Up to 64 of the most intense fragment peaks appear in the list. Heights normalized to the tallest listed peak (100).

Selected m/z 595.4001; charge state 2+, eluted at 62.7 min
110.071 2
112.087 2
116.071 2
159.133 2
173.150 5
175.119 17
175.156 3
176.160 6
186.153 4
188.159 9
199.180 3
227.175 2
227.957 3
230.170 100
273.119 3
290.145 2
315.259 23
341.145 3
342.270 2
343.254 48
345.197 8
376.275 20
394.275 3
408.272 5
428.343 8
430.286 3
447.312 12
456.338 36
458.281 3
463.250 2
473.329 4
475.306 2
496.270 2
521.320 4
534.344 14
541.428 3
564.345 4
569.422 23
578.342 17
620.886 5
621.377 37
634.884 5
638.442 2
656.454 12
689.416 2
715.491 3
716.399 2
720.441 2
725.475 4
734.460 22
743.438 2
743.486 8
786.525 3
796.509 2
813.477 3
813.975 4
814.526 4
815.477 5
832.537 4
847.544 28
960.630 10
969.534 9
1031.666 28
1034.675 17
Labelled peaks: y1 376.28, y2 447.31, y3 534.34, y4 621.38, y5 734.46, y6 847.54, b1 343.25, b2 456.34, b3 569.42, b4 656.45, b5 743.49, b6 814.53, y2-NH3 430.29, b4-H2O 638.44, b5-H2O 725.48, b6-H2O 796.51, a1 315.26, a2 428.34, a3 541.43, a5 715.49, a6 786.53, int. LL-CO 199.18, int. LL 227.18, whole tag 230.17
Peptide matches:
1) (+229.16)-LLLSSAK(+229.16), 99%
Molecular formula: C49[13C]8H102N10[15N]2O14 | Calculated mass: 1188.7848 Da | Mass error: +0.7 ppm | Bonds covered: 6 of 6 | From protein: Surfeit locus protein 6 homolog (Surf6, Q9VDS6)

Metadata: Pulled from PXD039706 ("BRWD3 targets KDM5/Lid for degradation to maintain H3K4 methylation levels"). Sample source (organism): Drosophila melanogaster. The sample: material: embryos; time: 18-24 h after egg laying; extract: anti-HA immunoprecipitation; mixed conditions: BRWD3-HA IP and Oregon-R control IP, 3 replicates each. Digestion enzyme: trypsin. Measured on Orbitrap Fusion (HCD).